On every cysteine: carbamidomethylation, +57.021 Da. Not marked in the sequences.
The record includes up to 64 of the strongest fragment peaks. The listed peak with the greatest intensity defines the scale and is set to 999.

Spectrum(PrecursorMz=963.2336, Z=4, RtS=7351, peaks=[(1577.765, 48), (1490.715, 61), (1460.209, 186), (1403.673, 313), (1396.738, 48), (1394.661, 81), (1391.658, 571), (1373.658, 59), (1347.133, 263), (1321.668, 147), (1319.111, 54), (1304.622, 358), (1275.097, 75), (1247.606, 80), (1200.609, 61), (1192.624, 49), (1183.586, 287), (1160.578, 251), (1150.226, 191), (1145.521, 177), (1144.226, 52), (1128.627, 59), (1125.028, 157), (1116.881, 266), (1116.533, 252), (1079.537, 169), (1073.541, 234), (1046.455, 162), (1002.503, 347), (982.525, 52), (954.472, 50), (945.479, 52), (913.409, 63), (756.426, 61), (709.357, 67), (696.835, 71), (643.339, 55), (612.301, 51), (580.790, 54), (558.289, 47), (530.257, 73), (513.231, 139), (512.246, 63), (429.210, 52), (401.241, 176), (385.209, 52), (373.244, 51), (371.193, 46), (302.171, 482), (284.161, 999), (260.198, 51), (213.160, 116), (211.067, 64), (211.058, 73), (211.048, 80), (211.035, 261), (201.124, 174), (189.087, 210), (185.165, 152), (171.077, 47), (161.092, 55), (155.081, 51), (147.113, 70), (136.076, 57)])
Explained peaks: 147.113 y1+ | 260.198 y2+ | 945.479 y8+ | 1002.503 y9+ | 1073.541 y10+ | 1160.578 y11+ | 580.790 y11++ | 1247.606 y12+ | 1304.622 y13+ | 1391.658 y14+ | 1490.715 y15+ | 1577.765 y16+ | 1125.028 y22++ | 1275.097 y25++ | 1347.133 y27++ | 1403.673 y28++ | 1460.209 y29++ | 1116.533 y34+++ | 1150.226 y35+++ | 189.087 b2+ | 302.171 b3+ | 401.241 b4+ | 1373.658 y14-H2O+ | 1394.661 y28-H2O++ | 171.077 b2-H2O+ | 284.161 b3-H2O+ | 161.092 a2+ | 373.244 a4+ | 185.165 internal-IV-CO | 201.124 internal-SI | 213.160 internal-IV
Top candidate: TSIVTGGSNIILGSGKDPVLDSCSVSGSSAGSSCHTILK at M+1
Probability: 0.90
Could also be: none close
Molecular formula: C159H270N46O60S2
Monoisotopic mass: 3847.8932 Da
Intensity explained: 67%
Cleavages seen: 20 of 38
Species: Homo sapiens
Stretches of unproven order: T1-S2, G6-I10, G13-S14, G15-D17, P18-C23, S32-I37

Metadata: Sample origin: Homo sapiens. Conditions of this sample: material: stimulated saliva; extract: LysC and trypsin digest; method: nano-LC C18 reversed phase, Q Exactive HF, top12 DDA HCD. Fragmentation technique: HCD.